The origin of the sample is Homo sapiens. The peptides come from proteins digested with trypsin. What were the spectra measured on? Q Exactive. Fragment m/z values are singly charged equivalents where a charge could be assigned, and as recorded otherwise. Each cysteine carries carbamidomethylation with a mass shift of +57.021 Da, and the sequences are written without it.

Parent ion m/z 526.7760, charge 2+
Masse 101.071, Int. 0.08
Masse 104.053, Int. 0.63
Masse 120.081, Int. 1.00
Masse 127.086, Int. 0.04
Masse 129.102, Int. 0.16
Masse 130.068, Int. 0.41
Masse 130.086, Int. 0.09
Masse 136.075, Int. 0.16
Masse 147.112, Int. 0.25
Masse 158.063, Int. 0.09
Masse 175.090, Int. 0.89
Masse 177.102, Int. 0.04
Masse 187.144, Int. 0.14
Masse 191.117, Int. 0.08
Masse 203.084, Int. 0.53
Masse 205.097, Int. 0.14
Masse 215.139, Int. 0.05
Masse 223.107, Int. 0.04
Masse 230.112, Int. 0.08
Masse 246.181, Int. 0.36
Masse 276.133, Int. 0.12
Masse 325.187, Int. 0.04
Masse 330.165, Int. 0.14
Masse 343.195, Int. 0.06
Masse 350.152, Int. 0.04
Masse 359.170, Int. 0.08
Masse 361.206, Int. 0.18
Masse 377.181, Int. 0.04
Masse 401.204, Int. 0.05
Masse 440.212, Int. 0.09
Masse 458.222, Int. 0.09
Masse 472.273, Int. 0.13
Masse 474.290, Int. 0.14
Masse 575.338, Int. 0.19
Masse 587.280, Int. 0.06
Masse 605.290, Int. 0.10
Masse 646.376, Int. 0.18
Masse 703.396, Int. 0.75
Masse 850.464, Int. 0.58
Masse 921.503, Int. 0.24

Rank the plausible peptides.
MAFGATLDVK
Conf.: near certain

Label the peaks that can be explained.
m/z 120.081: immonium F
m/z 175.090: a2
m/z 703.396: y7
m/z 104.053: immonium M
m/z 850.464: y8
m/z 203.084: b2
m/z 246.181: y2
m/z 147.112: y1
m/z 921.503: y9
m/z 575.338: y5
m/z 646.376: y6
m/z 361.206: y3
m/z 129.102: y1-H2O
m/z 330.165: int. TLD
m/z 187.144: int. TL-CO
m/z 205.097: int. FG
m/z 474.290: y4
m/z 276.133: int. AFG
m/z 130.086: y1-NH3
m/z 230.112: int. GAT
m/z 343.195: y3-H2O
m/z 215.139: int. TL
m/z 401.204: int. ATLD
m/z 350.152: b3
m/z 177.102: int. FG-CO
m/z 377.181: int. FGAT

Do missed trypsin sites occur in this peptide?
It has none.